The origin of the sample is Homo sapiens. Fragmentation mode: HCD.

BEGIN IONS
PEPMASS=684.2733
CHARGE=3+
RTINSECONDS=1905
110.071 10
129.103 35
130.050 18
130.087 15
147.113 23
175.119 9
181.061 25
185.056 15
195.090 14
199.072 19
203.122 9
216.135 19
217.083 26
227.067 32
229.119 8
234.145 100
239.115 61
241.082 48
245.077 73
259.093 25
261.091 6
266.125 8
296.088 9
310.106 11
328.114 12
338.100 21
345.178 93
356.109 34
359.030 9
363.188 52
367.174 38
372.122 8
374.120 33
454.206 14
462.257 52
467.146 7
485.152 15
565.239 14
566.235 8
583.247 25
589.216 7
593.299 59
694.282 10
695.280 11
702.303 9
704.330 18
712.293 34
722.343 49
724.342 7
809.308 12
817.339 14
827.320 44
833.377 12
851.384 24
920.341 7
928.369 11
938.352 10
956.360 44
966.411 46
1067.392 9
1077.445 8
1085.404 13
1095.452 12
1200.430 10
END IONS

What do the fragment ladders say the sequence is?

The precursor ion at m/z 684.2733 carries charge 3+, so its neutral mass is 2049.798 Da.

y-ion series, C-terminus onward, starting at 19.018 (water plus a proton):
y1 147.113: +128.095 = K
y2 234.145: +87.032 = S
y3 363.188: +129.043 = E
y4 462.257: +99.069 = V
y5 593.299: +131.042 = M
y6 722.343: +129.044 = E
y7 851.384: +129.041 = E
y8 966.411: +115.027 = D
y9 1095.452: +129.041 = E
Between the last y ion and the whole peptide (MH+): 955.35 = unidentified residues

The b ladder begins at 1.007 (a proton) and is read from the N-terminus:
b2 239.115: +238.108 = maybe H + T; order not shown
b3 367.174: +128.059 = Q
b4 454.206: +87.032 = S
b5 583.247: +129.041 = E
b6 712.293: +129.046 = E
b7 827.320: +115.027 = D
b8 956.360: +129.040 = E
b9 1085.404: +129.044 = E
b10 1200.430: +115.026 = D

So far the sequence reads <gap 238.108>QSEEDEEDEEMVESK, with masses in place of the unread parts.

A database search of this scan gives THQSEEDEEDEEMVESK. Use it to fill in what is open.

238.108: TH, 238.107 by calculation
The whole peptide comes to 2049.796 Da, against 2049.798 measured.

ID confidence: firm
Labelled peaks: 147.113 is y1; 234.145 is y2; 363.188 is y3; 462.257 is y4; 593.299 is y5; 722.343 is y6; 851.384 is y7; 966.411 is y8; 1095.452 is y9; 239.115 is b2; 367.174 is b3; 454.206 is b4; 583.247 is b5; 712.293 is b6; 827.320 is b7; 956.360 is b8; 1085.404 is b9; 1200.430 is b10; 129.103 is y1-H2O; 130.087 is y1-NH3; 216.135 is y2-H2O; 345.178 is y3-H2O; 704.330 is y6-H2O; 833.377 is y7-H2O; 1077.445 is y9-H2O; 565.239 is b5-H2O; 694.282 is b6-H2O; 809.308 is b7-H2O; 938.352 is b8-H2O; 1067.392 is b9-H2O; 928.369 is a8; 199.072 is int. SE-H2O; 217.083 is int. SE; 227.067 is int. ED-H2O; 229.119 is int. VE; 241.082 is int. EE-H2O; 245.077 is int. ED; 259.093 is int. EE; 261.091 is int. EM; 266.125 is int. HQ; 356.109 is int. EED-H2O; 374.120 is int. EED; 110.071 is imm(H)